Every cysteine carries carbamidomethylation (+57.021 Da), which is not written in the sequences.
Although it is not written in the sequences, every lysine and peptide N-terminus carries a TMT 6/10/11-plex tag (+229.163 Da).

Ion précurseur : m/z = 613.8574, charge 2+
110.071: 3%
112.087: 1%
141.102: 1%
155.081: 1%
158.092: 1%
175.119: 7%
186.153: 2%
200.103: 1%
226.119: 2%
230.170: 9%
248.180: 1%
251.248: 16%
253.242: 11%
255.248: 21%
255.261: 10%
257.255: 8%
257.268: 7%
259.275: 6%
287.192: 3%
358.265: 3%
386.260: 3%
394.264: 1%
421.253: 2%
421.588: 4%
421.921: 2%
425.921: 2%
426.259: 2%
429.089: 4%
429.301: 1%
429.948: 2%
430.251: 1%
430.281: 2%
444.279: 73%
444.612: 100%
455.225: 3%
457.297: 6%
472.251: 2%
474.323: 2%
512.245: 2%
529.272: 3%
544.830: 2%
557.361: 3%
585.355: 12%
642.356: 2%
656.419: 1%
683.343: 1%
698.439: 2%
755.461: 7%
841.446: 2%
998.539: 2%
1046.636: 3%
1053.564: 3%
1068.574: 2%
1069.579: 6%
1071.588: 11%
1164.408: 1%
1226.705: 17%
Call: GVAQLGPAER - near certain, 99%
Modified residues: only the fixed ones | Chemical formula: C50[13C]4H92N15[15N]O16 | Mass error: +1.7 ppm | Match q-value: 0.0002 | Measured neutral mass: 1225.700 Da | Order not shown by the fragments: P7-E9
Assignments: 1226.705 parent | 585.355 b4 | 230.170 intact tag | 175.119 y1 | 755.461 b6 | 457.297 b3 | 386.260 b2 | 358.265 a2 | 529.272 y5 | 287.192 b1 | 455.225 y4-NH3 | 557.361 a4 | 841.446 y8 | 642.356 y6 | 512.245 y5-NH3 | 698.439 b5 | 472.251 y4 | 158.092 y1-NH3 | 112.087 imm. R-NH3 | 429.301 a3

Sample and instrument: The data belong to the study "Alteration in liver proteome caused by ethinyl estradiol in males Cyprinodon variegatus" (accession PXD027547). Species: Cyprinodon variegatus. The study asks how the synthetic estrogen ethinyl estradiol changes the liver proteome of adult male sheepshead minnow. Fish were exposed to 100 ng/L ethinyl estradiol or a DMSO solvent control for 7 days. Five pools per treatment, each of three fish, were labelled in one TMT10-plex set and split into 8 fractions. Cleaved with trypsin. For these measurements the instrument was LTQ Orbitrap Elite.